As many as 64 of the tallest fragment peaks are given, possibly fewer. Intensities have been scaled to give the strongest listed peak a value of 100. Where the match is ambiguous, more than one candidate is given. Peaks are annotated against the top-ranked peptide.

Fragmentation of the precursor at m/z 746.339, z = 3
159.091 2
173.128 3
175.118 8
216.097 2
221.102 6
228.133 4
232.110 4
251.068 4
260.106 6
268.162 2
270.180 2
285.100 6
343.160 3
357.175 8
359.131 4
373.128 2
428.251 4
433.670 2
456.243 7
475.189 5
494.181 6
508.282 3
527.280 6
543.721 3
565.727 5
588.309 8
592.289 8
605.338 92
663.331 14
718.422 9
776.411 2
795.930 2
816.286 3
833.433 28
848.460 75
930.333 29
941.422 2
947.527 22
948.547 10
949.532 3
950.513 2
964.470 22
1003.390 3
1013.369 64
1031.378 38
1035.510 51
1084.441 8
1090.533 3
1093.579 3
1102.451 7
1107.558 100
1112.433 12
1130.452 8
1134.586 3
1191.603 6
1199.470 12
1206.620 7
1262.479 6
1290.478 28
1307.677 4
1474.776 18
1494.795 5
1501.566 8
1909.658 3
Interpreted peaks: -
Candidates, best first: none found

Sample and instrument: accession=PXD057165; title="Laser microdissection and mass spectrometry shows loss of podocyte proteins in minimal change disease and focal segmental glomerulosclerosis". The sample derives from Homo sapiens. Sample conditions: material: kidney glomeruli (laser-microdissected, FFPE biopsy); clinical group: membranous nephropathy. Proteins were subjected to digestion with trypsin. MS used: Q Exactive.